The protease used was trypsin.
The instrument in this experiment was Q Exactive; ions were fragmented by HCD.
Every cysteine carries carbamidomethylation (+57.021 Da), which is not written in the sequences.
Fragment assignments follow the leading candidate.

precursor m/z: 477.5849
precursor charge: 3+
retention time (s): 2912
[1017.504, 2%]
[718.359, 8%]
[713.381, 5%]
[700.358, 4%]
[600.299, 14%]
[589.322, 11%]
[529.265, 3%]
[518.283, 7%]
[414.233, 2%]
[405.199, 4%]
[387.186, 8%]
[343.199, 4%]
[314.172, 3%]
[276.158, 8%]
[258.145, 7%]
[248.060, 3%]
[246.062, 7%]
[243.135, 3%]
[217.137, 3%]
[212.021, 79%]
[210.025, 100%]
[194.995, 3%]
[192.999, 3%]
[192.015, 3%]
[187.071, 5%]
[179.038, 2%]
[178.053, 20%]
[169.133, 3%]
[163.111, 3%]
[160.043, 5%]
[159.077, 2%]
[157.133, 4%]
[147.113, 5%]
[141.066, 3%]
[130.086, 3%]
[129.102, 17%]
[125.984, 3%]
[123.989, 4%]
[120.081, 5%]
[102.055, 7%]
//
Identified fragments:
m/z 102.055: Imm-E
m/z 129.102: y1-H2O
m/z 130.086: y1-NH3
m/z 147.113: y1
m/z 159.077: a2
m/z 187.071: b2
m/z 258.145: a3
m/z 276.158: y2
m/z 314.172: int. ALE
m/z 343.199: int. DVK
m/z 387.186: y3-H2O
m/z 405.199: y3
m/z 414.233: b4
m/z 518.283: y4
m/z 529.265: b5
m/z 589.322: y5
m/z 600.299: b6
m/z 700.358: y6-H2O
m/z 713.381: b7
m/z 718.359: y6
m/z 1017.504: y9
Top hit: ADVKDALEALEEK
Confidence: very high, 99%
Mods: none
Theoretical neutral mass: 1429.7300 Da
Mass error: +2.0 ppm
Explained intensity: 34%
Bonds covered: 10 of 12
Observed mass: 1429.733 Da